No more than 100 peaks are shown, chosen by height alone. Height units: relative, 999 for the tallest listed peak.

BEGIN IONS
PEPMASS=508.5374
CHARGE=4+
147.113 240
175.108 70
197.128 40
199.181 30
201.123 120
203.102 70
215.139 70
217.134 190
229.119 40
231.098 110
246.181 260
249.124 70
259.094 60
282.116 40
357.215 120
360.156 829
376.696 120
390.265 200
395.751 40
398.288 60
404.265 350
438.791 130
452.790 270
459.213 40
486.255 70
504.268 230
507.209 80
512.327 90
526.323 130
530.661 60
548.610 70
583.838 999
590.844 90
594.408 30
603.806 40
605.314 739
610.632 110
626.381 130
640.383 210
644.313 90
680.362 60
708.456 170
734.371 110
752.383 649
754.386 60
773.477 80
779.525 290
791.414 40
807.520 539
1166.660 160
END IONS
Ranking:
1. LKRPVNVPFDIFTEEVK (confidence 99%)
Mass error: +0.2 ppm | Matched intensity: 81% | Bond coverage: 12 of 16 | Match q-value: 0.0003 | Protein's organism: Mus musculus
Peaks accounted for:
147.11	y1
197.13	int(PV)
201.12	int(DI-CO)
203.10	int(TE-CO)
229.12	int(DI)
231.10	int(TE)
246.18	y2
249.12	int(FT)
259.09	int(EE)
357.22	y3-H2O
360.16	int(PFD)
376.70	y6^2
395.75	b7-NH3^2
398.29	b3
404.27	b7^2
452.79	b8^2
486.26	y4-H2O
504.27	y4
507.21	int(FTEE)
526.32	b9^2
583.84	b10^2
594.41	b5
603.81	y10-H2O^2
605.31	y5
640.38	b11^2
708.46	b6
734.37	y6-H2O
752.38	y6
779.53	a7
807.52	b7
1166.66	b10

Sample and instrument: The analysed material came from Mus musculus. Conditions of this sample: material: brain. Protease used: trypsin. MS used: Q Exactive.